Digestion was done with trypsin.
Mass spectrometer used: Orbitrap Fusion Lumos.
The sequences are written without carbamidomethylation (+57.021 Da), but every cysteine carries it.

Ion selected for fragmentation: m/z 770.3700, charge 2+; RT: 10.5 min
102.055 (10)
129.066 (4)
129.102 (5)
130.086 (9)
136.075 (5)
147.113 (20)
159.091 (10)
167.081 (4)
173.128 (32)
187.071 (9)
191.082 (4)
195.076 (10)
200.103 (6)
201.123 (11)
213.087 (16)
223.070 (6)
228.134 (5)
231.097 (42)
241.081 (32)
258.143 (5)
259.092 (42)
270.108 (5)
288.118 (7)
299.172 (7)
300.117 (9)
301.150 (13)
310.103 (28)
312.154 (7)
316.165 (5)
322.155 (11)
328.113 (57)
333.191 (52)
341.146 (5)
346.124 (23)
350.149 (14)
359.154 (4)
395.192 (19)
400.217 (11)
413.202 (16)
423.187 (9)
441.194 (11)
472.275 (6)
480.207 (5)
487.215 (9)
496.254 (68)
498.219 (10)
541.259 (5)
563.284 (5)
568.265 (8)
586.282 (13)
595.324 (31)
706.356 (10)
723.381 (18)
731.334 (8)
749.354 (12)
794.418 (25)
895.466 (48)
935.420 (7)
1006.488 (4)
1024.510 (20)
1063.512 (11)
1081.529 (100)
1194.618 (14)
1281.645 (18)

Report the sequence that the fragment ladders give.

Precursor (2+) at m/z 770.3700: neutral mass 1538.725 Da.

We read the y series from the C-terminus, starting from water plus a proton (19.018):
y1 147.113: +128.095 = K
y2 333.191: +186.078 = W
y3 496.254: +163.063 = Y
y4 595.324: +99.070 = V
y5 723.381: +128.057 = Q
y6 794.418: +71.037 = A
y7 895.466: +101.048 = T
y8 1024.510: +129.044 = E
y9 1081.529: +57.019 = G
y10 1194.618: +113.089 = L/I
y11 1281.645: +87.027 = S
Delta mass, final y ion to intact peptide (MH+): 258.09 = possibly E + E

b-ion ladder, read starting at the N-terminus, from a single proton (1.007):
b2 259.092: +258.085 = possibly E + E
b3 346.124: +87.032 = S

These singly charged ions give only part of the sequence: <258.085>SLGETAQVYWK. Any L could be I.

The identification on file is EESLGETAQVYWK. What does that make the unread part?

The gap of 258.085 is EE, calculated 258.085.
Calculated mass 1538.725 Da; observed 1538.725 Da.

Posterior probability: 99%
Explained peaks: 1081.529 = y9, 496.254 = y3, 328.113 = b3-18, 333.191 = y2, 895.466 = y7, 259.092 = b2, 231.097 = a2, 241.081 = b2-18, 173.128 = int(SL-28), 595.324 = y4, 794.418 = y6, 346.124 = b3, 1024.510 = y8, 147.113 = y1, 1281.645 = y11, 723.381 = y5, 350.149 = int(YW), 1194.618 = y10, 301.150 = int(TAQ), 322.155 = int(YW-28), 400.217 = int(TAQV), 1063.512 = y9-18, 441.194 = b4-18, 201.123 = int(SL), 159.091 = immonium W, 102.055 = a1, 706.356 = y5-17, 498.219 = b5-18, 130.086 = y1-17, 187.071 = int(GE), 299.172 = int(AQV), 288.118 = int(GET), 200.103 = int(AQ), 316.165 = y2-17, 270.108 = int(GET-18), 129.102 = y1-18, 258.143 = int(SLG), 228.134 = int(QV), 136.075 = immonium Y, 359.154 = int(GETA)